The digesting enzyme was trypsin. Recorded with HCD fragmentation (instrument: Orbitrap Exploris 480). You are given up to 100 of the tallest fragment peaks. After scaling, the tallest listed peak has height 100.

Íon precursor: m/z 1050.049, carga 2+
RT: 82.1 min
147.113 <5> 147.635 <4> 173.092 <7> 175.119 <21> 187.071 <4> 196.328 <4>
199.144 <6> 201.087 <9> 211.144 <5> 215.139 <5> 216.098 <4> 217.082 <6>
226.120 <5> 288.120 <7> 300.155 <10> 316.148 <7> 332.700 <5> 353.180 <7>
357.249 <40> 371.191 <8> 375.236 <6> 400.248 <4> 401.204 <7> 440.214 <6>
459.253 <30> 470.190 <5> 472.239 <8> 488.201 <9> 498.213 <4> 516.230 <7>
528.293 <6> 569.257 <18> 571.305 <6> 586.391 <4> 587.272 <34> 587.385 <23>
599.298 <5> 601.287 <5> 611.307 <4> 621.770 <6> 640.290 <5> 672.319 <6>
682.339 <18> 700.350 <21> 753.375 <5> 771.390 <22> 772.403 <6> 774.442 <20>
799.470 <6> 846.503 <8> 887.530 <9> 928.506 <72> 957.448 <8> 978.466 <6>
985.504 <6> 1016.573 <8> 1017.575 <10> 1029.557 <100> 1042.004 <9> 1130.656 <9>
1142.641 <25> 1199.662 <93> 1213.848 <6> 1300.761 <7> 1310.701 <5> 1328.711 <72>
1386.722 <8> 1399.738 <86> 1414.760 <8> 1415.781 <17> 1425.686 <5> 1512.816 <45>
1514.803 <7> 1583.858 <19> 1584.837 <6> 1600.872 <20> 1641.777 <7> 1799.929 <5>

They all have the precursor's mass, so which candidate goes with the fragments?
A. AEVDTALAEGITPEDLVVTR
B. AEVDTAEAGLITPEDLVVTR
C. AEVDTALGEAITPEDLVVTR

A (AEVDTALAEGITPEDLVVTR). Looking at matched b and y ions, we get 19 for A, 14 for B and 16 for C.

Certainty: 0.99
Annotation: 173.09 [a2], 175.12 [y1], 187.07 [internal EG], 199.14 [internal VV], 201.09 [b2], 215.14 [internal IT], 217.08 [internal DT], 288.12 [internal DTA], 300.16 [b3], 316.15 [internal VDT], 371.19 [internal LAEG], 375.24 [y3], 401.20 [internal DTAL], 498.21 [b5-H2O], 516.23 [b5], 569.26 [b6-H2O], 587.27 [b6], 587.39 [y5], 682.34 [b7-H2O], 700.35 [b7], 753.38 [b8-H2O], 771.39 [b8], 928.51 [y8], 957.45 [b10], 1029.56 [y9], 1142.64 [y10], 1199.66 [y11], 1310.70 [y12-H2O], 1328.71 [y12], 1399.74 [y13], 1512.82 [y14], 1583.86 [y15], 1799.93 [y17]